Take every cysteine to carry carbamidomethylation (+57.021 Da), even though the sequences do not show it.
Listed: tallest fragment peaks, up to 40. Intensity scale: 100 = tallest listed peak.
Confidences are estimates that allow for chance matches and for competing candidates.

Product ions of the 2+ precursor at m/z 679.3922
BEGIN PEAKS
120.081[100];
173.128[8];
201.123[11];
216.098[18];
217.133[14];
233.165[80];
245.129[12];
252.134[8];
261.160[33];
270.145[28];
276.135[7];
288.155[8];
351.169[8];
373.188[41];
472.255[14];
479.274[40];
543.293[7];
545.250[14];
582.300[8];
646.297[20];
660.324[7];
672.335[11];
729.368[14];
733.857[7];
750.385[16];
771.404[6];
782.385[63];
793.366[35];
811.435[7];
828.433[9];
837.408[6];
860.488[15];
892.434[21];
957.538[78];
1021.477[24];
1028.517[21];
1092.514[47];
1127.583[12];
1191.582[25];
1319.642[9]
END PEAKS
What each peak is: 860.488: y8; 957.538: y9 +P; 479.274: y9 2+; 201.123: b2 +IS; 288.155: b3 +S; 270.145: b3-H2O; 173.128: a2; 120.081: Imm-F
Shortlist:
#1 ISSLPPAVAEFVK [70%]
Precursor neutral mass: 1356.770 Da

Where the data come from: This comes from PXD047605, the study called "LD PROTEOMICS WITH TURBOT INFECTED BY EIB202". The sample comes from Scophthalmus maximus. Sample details: material: liver lipid droplets; time: 48 hours post-injection; treatment: PBS injection (control). Peptides were produced with trypsin as the protease. The spectra come from Q Exactive HF, and fragmentation was by HCD.